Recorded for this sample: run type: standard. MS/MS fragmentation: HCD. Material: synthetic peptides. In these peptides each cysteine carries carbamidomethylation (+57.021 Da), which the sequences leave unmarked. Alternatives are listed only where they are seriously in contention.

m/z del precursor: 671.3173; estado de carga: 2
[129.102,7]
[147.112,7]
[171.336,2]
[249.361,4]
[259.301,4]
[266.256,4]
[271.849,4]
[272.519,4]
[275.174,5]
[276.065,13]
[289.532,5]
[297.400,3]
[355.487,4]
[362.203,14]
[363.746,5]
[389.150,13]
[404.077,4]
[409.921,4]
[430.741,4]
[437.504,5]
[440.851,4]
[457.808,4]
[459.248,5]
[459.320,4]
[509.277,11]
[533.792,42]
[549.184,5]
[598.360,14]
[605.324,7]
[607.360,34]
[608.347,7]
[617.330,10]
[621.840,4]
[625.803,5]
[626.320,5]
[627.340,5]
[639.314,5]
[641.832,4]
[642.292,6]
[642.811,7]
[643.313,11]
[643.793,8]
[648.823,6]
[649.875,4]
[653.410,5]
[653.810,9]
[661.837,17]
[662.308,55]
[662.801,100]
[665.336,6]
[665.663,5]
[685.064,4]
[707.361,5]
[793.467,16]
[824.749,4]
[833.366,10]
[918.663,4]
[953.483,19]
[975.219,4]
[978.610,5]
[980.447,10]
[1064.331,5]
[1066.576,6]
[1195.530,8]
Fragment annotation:
| m/z | ion |
|---|---|
| 147.112 | y1 +K |
| 275.174 | y2 +Q |
| 362.203 | y3 +S |
| 509.277 | y4 +F |
| 608.347 | y5 +V |
| 793.467 | y7 +GK |
| 953.483 | y8 +C |
| 1066.576 | y9 +L |
| 533.792 | y9²⁺ |
| 276.065 | b2 +CD |
| 389.150 | b3 +L |
| 549.184 | b4 +C |
| 833.366 | b7 +GKV |
| 980.447 | b8 +F |
| 1195.530 | b10 +SQ |
| 129.102 | y1-H2O |
| 662.308 | prec-H2O²⁺ |
| 662.801 | prec-NH3²⁺ |
Best match: CDLCGKVFSQK
ID confidence: near certain
Close rivals: none found
Chemical formula: C56H92N16O18S2; Calculated mass: 1340.6217 Da; Precursor mass error: -1.2 ppm; Matched intensity: 55%; Bond coverage: 8 of 10; Stretches of unproven order: C1-D2, G5-K6